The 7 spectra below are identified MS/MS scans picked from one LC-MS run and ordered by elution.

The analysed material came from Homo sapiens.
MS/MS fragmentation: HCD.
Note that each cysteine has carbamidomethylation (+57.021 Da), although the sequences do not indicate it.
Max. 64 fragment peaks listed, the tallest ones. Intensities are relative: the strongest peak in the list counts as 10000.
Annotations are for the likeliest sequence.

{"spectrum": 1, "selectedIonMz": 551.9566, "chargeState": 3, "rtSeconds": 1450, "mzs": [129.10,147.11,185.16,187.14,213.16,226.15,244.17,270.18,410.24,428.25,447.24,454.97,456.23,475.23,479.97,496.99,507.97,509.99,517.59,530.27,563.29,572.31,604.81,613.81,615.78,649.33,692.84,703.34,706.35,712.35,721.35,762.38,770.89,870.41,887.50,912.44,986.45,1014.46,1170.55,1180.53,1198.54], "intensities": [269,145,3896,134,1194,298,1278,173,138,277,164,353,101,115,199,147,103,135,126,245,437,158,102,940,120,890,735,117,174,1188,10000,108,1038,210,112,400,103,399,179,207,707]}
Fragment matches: 147.11 is y1 +K, 244.17 is y2 +P, 572.31 is y6, 912.44 is y10, 563.29 is y12++ +GR, 649.33 is y14++ +AT, 692.84 is y15++ +S, 721.35 is y16++ +G, 770.89 is y17++ +V, 213.16 is b2 +LV, 270.18 is b3 +G, 428.25 is b5 +SA, 613.81 is b14++, 129.10 is y1-H2O, 226.15 is y2-H2O, 712.35 is y16-H2O++, 762.38 is y17-NH3++, 410.24 is b5-H2O, 604.81 is b14-H2O++, 185.16 is a2
Shortlist:
#1 LVGSATGRPGGEGSPSPK	high
Formula: C69H116N22O25 | Precursor mass error: -0.1 ppm | Protein's organism: Homo sapiens

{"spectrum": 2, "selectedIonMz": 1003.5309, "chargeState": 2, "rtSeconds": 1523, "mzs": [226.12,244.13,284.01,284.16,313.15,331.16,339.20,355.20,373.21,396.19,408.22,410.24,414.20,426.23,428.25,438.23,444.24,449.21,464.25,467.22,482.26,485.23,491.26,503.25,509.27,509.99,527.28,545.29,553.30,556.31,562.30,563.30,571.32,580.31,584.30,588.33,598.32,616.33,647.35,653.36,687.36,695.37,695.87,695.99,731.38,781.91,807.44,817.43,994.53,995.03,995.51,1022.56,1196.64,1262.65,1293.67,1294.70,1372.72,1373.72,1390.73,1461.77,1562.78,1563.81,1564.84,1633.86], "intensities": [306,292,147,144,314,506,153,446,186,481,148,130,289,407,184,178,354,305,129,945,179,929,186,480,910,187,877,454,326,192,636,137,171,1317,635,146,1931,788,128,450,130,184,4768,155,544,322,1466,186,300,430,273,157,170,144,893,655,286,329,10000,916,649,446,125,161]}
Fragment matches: 556.31 is y5, 653.36 is y6 +P, 807.44 is y8 +PG, 1022.56 is y10 +SK, 1196.64 is y12 +SS, 1293.67 is y13 +P, 647.35 is y13++, 1390.73 is y14 +P, 695.87 is y14++, 1461.77 is y15 +A, 731.38 is y15++, 781.91 is y16++ +T, 1633.86 is y17 +A, 817.43 is y17++, 373.21 is b4, 444.24 is b5 +A, 545.29 is b6 +T, 616.33 is b7 +A, 1372.72 is y14-H2O, 1373.72 is y14-NH3, 687.36 is y14-NH3++, 284.16 is b3-H2O, 355.20 is b4-H2O, 426.23 is b5-H2O, 527.28 is b6-H2O, 598.32 is b7-H2O, 695.37 is b8-H2O, 588.33 is a7, 994.53 is parent-H2O++, 995.03 is parent-NH3++, 226.12 is int(PQ), 244.13 is int(TAA), 313.15 is int(PQS), 331.16 is int(STAA), 584.30 is int(PPSSSK)
Shortlist:
#1 LSTAATAPPSSSKPGPPPQSK	high
Formula: C87H144N24O30 | Precursor mass error: -0.4 ppm | Protein's organism: Homo sapiens

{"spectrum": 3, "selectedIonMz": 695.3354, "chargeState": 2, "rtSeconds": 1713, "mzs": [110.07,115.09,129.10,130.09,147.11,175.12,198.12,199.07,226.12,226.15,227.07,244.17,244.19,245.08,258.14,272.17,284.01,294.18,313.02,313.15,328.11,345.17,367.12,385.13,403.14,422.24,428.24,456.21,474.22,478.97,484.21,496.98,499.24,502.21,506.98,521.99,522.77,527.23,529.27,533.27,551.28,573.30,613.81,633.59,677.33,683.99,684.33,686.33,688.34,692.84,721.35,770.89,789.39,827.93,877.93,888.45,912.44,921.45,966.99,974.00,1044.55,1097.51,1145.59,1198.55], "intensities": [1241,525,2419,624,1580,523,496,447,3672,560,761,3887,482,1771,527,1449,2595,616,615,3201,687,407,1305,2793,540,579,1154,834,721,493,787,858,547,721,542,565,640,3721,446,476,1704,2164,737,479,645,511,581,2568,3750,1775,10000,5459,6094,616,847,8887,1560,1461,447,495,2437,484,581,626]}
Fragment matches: 147.11 is y1 +K, 294.18 is y2 +F, 422.24 is y3 +Q, 551.28 is y4 +E, 688.34 is y5 +H, 789.39 is y6 +T, 888.45 is y7 +V, 1044.55 is y9 +GV, 522.77 is y9++, 1145.59 is y10 +T, 573.30 is y10++, 245.08 is b2 +ED, 403.14 is b4 +TG, 502.21 is b5 +V, 129.10 is y1-H2O, 130.09 is y1-NH3, 533.27 is y4-H2O, 227.07 is b2-H2O, 328.11 is b3-H2O, 385.13 is b4-H2O, 484.21 is b5-H2O, 474.22 is a5, 686.33 is parent-H2O++, 258.14 is int(TGV), 110.07 is H immonium
Shortlist:
#1 EDTGVVTHEQFK	high
Formula: C60H92N16O22 | Precursor mass error: -0.7 ppm | Protein's organism: Homo sapiens

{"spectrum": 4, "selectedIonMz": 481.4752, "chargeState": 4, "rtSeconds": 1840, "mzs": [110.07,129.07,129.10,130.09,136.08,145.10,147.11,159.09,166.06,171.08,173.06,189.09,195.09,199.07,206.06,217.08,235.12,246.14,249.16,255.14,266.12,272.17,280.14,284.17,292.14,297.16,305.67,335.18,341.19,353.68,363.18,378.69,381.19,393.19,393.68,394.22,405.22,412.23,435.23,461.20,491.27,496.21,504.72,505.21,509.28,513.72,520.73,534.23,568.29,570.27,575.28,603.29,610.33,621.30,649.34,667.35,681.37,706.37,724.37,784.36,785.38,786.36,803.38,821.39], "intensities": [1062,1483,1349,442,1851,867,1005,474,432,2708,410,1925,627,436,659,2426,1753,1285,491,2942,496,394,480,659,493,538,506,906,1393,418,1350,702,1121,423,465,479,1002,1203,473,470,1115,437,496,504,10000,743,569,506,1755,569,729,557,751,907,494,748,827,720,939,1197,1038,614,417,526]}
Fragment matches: 147.11 is y1 +K, 284.17 is y2 +H, 341.19 is y3 +G, 412.23 is y4 +A, 509.28 is y5 +P, 255.14 is y5++, 610.33 is y6 +T, 305.67 is y6++, 667.35 is y7 +G, 724.37 is y8 +G, 129.10 is y1-H2O, 130.09 is y1-NH3, 394.22 is y4-H2O, 297.16 is y6-NH3++, 649.34 is y7-H2O, 706.37 is y8-H2O, 353.68 is y8-H2O++, 821.39 is y9-NH3, 534.23 is b9-H2O++, 129.07 is int(AG), 195.09 is int(HG), 235.12 is int(PH), 266.12 is int(AGH), 292.14 is int(PHG), 363.18 is int(PAGH), 405.22 is int(PHGL), 568.29 is int(PHGLY), 681.37 is int(PHGLYL), 110.07 is H immonium, 136.08 is Y immonium
Shortlist:
#1 [Acetyl]-DPHGLYLSCNGGTPAGHK	fairly high
Formula: C82H123N25O27S | Precursor mass error: -1.2 ppm | Protein's organism: Homo sapiens

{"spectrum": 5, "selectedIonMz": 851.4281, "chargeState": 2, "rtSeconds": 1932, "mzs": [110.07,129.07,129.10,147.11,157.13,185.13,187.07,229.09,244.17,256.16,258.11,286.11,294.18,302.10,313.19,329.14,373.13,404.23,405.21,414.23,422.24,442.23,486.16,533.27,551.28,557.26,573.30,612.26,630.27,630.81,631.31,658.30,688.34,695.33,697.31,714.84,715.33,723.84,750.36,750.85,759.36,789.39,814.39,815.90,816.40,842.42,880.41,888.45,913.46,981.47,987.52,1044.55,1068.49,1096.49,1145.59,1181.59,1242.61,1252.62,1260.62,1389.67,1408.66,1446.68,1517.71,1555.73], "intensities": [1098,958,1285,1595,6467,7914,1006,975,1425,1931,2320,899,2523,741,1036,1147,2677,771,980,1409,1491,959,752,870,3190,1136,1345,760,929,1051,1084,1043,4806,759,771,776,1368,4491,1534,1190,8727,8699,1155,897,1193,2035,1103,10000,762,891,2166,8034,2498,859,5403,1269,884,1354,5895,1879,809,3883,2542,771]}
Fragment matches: 147.11 is y1 +K, 294.18 is y2 +F, 422.24 is y3 +Q, 551.28 is y4 +E, 688.34 is y5 +H, 789.39 is y6 +T, 888.45 is y7 +V, 987.52 is y8 +V, 1044.55 is y9 +G, 1145.59 is y10 +T, 573.30 is y10++, 1260.62 is y11 +D, 630.81 is y11++, 1389.67 is y12 +E, 695.33 is y12++, 1446.68 is y13 +G, 723.84 is y13++, 1517.71 is y14 +A, 759.36 is y14++, 815.90 is y15++ +L, 185.13 is b2 +AL, 256.16 is b3 +A, 313.19 is b4 +G, 442.23 is b5 +E, 557.26 is b6 +D, 658.30 is b7 +T, 715.33 is b8 +G, 814.39 is b9 +V, 913.46 is b10 +V, 1408.66 is b14, 1555.73 is b15 +F, 129.10 is y1-H2O, 404.23 is y3-H2O, 405.21 is y3-NH3, 533.27 is y4-H2O, 1242.61 is y11-H2O, 714.84 is y13-H2O++, 750.36 is y14-H2O++, 750.85 is y14-NH3++, 697.31 is b8-H2O, 157.13 is a2, 414.23 is a5, 842.42 is parent-H2O++, 129.07 is int(AG), 187.07 is int(GE), 258.11 is int(EQ), 302.10 is int(GED), 373.13 is int(AGED), 110.07 is H immonium, 631.31 is y11++ 13C, 816.40 is y15++ 13C
Shortlist:
#1 ALAGEDTGVVTHEQFK	high
Formula: C74H116N20O26 | Precursor mass error: +2.8 ppm | Protein's organism: Homo sapiens

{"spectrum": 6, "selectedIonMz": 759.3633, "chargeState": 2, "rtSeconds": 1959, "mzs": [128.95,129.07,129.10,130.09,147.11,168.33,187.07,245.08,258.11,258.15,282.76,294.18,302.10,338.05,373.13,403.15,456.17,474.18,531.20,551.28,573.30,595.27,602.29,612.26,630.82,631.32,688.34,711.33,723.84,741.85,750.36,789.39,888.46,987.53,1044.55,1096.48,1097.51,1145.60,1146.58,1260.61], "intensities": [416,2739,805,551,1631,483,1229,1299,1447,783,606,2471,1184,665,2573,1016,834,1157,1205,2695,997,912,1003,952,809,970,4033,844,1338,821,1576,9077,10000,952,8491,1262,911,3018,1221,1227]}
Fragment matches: 147.11 is y1 +K, 294.18 is y2 +F, 551.28 is y4 +EQ, 688.34 is y5 +H, 789.39 is y6 +T, 888.46 is y7 +V, 987.53 is y8 +V, 1044.55 is y9 +G, 1145.60 is y10 +T, 573.30 is y10++, 1260.61 is y11 +D, 630.82 is y11++, 723.84 is y13++ +GE, 129.07 is b2 +AG, 258.11 is b3 +E, 373.13 is b4 +D, 474.18 is b5 +T, 531.20 is b6 +G, 1096.48 is b11, 129.10 is y1-H2O, 130.09 is y1-NH3, 456.17 is b5-H2O, 612.26 is b7-H2O, 711.33 is b8-H2O, 750.36 is parent-H2O++, 187.07 is int(GE), 245.08 is int(ED), 258.15 is int(TGV), 302.10 is int(GED), 403.15 is int(GEDT)
Shortlist:
#1 AGEDTGVVTHEQFK	high
Formula: C65H100N18O24 | Precursor mass error: -2.5 ppm | Protein's organism: Homo sapiens

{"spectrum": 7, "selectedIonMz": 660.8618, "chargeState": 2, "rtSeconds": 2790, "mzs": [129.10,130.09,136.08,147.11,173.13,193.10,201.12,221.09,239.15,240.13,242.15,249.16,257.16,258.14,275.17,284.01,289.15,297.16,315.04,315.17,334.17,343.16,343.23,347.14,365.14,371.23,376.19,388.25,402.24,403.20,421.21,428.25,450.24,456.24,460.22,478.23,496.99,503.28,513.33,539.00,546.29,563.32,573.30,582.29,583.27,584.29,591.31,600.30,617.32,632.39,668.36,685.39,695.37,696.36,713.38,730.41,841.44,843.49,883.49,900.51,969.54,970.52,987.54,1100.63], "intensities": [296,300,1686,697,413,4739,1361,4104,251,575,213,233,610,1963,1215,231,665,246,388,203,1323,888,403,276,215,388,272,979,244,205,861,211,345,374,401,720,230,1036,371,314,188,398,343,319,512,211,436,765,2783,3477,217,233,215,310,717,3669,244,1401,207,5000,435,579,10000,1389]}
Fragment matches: 147.11 is y1 +K, 275.17 is y2 +Q, 388.25 is y3 +I, 503.28 is y4 +D, 617.32 is y5 +N, 730.41 is y6 +L, 843.49 is y7 +L, 900.51 is y8 +G, 987.54 is y9 +S, 1100.63 is y10 +I, 221.09 is b2 +GY, 334.17 is b3 +I, 421.21 is b4 +S, 478.23 is b5 +G, 591.31 is b6 +L, 129.10 is y1-H2O, 130.09 is y1-NH3, 257.16 is y2-H2O, 258.14 is y2-NH3, 371.23 is y3-NH3, 600.30 is y5-NH3, 713.38 is y6-NH3, 883.49 is y8-NH3, 969.54 is y9-H2O, 970.52 is y9-NH3, 403.20 is b4-H2O, 460.22 is b5-H2O, 573.30 is b6-H2O, 193.10 is a2, 450.24 is a5, 563.32 is a6, 173.13 is int(IS-CO), 201.12 is int(IS), 242.15 is int(IQ), 343.16 is int(LND), 456.24 is int(LLND), 136.08 is Y immonium
Shortlist:
#1 GYISGLLNDIQK	high
Formula: C59H97N15O19 | Precursor mass error: +0.4 ppm | Protein's organism: Homo sapiens